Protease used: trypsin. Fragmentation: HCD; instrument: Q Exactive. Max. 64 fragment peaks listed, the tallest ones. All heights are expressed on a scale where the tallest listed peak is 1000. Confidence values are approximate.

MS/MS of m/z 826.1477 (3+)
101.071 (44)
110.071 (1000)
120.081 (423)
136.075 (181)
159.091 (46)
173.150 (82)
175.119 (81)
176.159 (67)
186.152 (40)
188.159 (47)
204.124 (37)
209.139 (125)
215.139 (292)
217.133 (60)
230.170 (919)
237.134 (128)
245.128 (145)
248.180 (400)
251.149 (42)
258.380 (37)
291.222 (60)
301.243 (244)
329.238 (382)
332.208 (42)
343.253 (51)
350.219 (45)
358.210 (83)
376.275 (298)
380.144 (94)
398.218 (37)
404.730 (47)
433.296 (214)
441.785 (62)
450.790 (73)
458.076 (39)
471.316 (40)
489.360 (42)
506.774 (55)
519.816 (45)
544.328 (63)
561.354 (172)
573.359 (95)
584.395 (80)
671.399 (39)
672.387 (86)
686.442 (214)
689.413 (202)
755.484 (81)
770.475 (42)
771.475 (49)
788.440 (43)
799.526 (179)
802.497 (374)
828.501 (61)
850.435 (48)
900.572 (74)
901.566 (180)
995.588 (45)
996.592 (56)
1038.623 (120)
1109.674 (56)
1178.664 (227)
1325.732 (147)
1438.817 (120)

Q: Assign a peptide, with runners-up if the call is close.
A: {"(+229.16)-VPFILTYDFIHVIQQGK(+229.16)": "near certain"}

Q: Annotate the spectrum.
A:
y1 376.275
y2 433.296
y3 561.354
y4 689.413
y5 802.497
y6 901.566
y7 1038.623
y7²⁺ 519.816
b1 329.238
b3 573.359
b4 686.442
b5 799.526
b6 900.572
b8 1178.664
b9 1325.732
b10 1438.817
b11²⁺ 788.440
y3-NH3 544.328
y4-H2O 671.399
y4-NH3 672.387
a1 301.243
internal-HV-CO 209.139
internal-LT 215.139
internal-PF-CO 217.133
internal-HV 237.134
internal-PF 245.128
internal-IH 251.149
internal-IHV 350.219
internal-PFI 358.210
internal-TYD 380.144
internal-FIH 398.218
imm Q 101.071
imm H 110.071
imm F 120.081
imm Y 136.075
tag ion 230.170

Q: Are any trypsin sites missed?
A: No missed cleavages.

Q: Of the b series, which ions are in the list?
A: b1, b3, b4, b5, b6, b8, b9, b10 and b11.

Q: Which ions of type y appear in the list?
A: y1, y2, y3, y4, y5, y6 and y7.